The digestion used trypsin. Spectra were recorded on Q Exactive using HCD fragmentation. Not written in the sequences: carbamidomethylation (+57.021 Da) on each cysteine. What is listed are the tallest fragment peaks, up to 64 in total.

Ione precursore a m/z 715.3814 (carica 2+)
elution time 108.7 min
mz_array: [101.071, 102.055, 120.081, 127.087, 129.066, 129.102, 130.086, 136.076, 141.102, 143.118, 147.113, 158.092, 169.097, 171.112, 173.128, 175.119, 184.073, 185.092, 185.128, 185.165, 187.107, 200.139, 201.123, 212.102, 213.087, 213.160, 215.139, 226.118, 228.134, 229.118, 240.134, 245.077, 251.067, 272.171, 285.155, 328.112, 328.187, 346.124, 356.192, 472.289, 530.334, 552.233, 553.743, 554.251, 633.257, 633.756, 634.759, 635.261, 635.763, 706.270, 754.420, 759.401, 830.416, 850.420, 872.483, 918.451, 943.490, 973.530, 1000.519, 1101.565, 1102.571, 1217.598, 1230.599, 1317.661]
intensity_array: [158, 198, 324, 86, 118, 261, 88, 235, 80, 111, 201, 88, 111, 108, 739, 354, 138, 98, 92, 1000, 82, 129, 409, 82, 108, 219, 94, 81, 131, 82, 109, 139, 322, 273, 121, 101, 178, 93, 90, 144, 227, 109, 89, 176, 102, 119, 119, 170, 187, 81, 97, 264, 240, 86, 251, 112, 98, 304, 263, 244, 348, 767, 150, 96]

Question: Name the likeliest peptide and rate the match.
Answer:
1. IVDETLNDLLER - 0.99

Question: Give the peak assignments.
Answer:
- imm. E, 102.06
- y1-NH3, 158.09
- y1, 175.12
- a2, 185.17
- b2, 213.16
- internal DET-H2O, 328.11
- b3, 328.19
- internal DET, 346.12
- y4, 530.33
- y6, 759.40
- y7, 872.48
- y8, 973.53
- y9, 1102.57
- y10, 1217.60

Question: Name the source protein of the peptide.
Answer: ferroxidase (D9Q98_001233, A0A9D4TZH5), residues 85 to 96.

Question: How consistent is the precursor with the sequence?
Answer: The theoretical m/z is 715.3803, which gives an error of +1.6 ppm.

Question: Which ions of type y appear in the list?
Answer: y1, y4, y6, y7, y8, y9 and y10.

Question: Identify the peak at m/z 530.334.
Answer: m/z 530.334 is y4: the last 4 residues (LLER), charge 1+.